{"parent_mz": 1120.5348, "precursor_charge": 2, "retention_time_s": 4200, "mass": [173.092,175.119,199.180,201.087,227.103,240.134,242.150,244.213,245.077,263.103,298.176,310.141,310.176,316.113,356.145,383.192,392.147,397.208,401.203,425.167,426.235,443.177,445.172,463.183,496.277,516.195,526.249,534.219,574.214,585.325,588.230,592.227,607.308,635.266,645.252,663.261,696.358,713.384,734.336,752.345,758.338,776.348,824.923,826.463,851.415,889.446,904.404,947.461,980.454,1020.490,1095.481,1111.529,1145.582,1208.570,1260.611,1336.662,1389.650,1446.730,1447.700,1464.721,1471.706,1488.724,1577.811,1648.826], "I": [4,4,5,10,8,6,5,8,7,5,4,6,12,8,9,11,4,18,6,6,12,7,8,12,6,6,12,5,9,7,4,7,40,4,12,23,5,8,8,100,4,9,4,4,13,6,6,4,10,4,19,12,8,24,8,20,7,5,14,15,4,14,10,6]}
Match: EAFDEAIQKLDEVPEESYK
Confidence: 0.99
Mods: none
Molecular formula: C99H150N22O37
Precursor error: +0.8 ppm
Matched intensity: 76%
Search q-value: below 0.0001
Organism: Entamoeba histolytica
Peak labels: {"173.09": "a2", "201.09": "b2", "227.10": "internal PE", "242.15": "internal IQ", "245.08": "internal DE", "263.10": "internal FD", "310.18": "y2", "316.11": "internal DEA", "356.15": "internal PEE", "392.15": "internal FDE", "397.21": "y3", "443.18": "internal PEES", "445.17": "b4-H2O", "463.18": "b4", "526.25": "y4", "574.21": "b5-H2O", "592.23": "b5", "635.27": "a6", "645.25": "b6-H2O", "663.26": "b6", "734.34": "y6-H2O", "752.35": "y6", "758.34": "b7-H2O", "776.35": "b7", "824.92": "y14 2+", "851.42": "y7", "889.45": "y15 2+", "904.40": "b8", "980.45": "y8", "1020.49": "y17 2+", "1095.48": "y9", "1111.53": "precursor-H2O 2+", "1145.58": "b10", "1208.57": "y10", "1260.61": "b11", "1336.66": "y11", "1389.65": "b12", "1447.70": "y12-NH3", "1464.72": "y12", "1471.71": "b13-NH3", "1488.72": "b13", "1577.81": "y13", "1648.83": "y14"}

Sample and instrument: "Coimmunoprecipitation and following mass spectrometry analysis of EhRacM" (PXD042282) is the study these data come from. This sample is of Entamoeba histolytica HM-1:IMSS origin. The proteins underwent trypsin digestion. Data acquired on Orbitrap Fusion Lumos.